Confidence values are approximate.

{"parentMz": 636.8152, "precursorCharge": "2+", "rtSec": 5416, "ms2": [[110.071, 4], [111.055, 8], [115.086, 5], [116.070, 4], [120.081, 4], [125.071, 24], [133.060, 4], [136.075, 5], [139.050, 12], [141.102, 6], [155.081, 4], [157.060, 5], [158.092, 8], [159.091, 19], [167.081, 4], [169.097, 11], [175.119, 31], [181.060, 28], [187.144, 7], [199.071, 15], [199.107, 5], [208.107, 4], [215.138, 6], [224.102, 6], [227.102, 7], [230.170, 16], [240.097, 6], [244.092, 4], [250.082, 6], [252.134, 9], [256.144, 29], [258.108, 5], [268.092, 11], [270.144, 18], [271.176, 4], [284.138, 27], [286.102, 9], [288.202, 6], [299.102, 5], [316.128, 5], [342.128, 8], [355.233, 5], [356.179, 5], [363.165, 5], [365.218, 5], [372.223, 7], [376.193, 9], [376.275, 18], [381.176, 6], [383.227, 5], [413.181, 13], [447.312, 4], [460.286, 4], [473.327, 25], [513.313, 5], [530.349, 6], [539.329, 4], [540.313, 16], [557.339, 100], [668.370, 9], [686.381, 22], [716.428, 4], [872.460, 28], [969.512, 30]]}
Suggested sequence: [Acetyl]-SSSPWEPATLR
Match confidence: secure
Chemical formula: C56H85N15O19; Explained intensity: 62%; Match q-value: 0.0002; Protein: Sterol carrier protein 2 (SCP2, P22307); Protein positions: 2-12; Species: Homo sapiens
Assigned peaks:
ion	m/z
y1	175.119
y2	288.202
y4	460.286
y5	557.339
y6	686.381
y7	872.460
y8	969.512
y1-NH3	158.092
y2-NH3	271.176
y3-NH3	372.223
y5-H2O	539.329
y5-NH3	540.313
y6-H2O	668.370
b2-H2O	199.071
b3-H2O	286.102
int(PA-CO)	141.102
int(PA)	169.097
int(TL-CO)	187.144
int(EP-CO)	199.107
int(TL)	215.138
int(EP)	227.102
int(PAT-H2O)	252.134
int(PW-CO)	256.144
int(PAT)	270.144
int(PW)	284.138
int(WE)	316.128
int(PATL)	383.227
int(PWE)	413.181
Imm-W	159.091

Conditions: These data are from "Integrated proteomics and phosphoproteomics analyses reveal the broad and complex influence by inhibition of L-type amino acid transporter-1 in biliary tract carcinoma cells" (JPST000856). Taxon: Homo sapiens. Recorded for this sample: strain: KKU-100; material: biliary tract cancer cells; extract: whole proteome. Digestion of the proteins employed trypsin. The spectra were recorded on Q Exactive.